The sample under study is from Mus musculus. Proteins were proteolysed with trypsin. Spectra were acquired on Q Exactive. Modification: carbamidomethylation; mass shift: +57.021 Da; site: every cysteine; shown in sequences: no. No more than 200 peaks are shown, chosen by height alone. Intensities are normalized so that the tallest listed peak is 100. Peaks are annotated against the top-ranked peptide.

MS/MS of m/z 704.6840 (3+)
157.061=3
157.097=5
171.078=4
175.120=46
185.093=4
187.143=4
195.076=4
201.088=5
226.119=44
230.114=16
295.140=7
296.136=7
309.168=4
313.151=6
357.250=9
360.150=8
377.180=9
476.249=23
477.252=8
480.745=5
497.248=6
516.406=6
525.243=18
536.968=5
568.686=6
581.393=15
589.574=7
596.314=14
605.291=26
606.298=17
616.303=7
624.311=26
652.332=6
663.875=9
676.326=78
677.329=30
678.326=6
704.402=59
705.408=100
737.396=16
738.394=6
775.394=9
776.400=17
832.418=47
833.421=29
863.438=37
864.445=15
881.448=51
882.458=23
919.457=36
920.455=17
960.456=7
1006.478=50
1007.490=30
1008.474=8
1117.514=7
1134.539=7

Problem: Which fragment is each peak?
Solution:
175.120	y1
377.180	y3
476.249	y4
605.291	y5
676.326	y6
775.394	y7
832.418	y8
919.457	y9
1006.478	y10
1134.539	y11
616.303	y12^2
230.114	b2
525.243	b5
624.311	b6
737.396	b7
881.448	b9
360.150	y3-NH3
1117.514	y11-NH3
313.151	b3-H2O
776.400	b8-H2O
863.438	b9-H2O
480.745	b10-H2O^2
960.456	b20-H2O^2
497.248	a5
596.314	a6
157.097	GV internal
185.093	SP internal
201.088	AE internal
226.119	PQ internal
296.136	TGH internal
477.252	y4+i
606.298	y5+i
677.329	y6+i
738.394	b7+i
833.421	y8+i
864.445	b9-H2O+i
882.458	b9+i
920.455	y9+i
1007.490	y10+i

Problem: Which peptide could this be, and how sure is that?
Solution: TQTGHVLGSPQSSGVAEVSDR, secure, 99%

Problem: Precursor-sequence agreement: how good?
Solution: The calculated m/z equals 704.6821; accordingly, the error equals +2.8 ppm.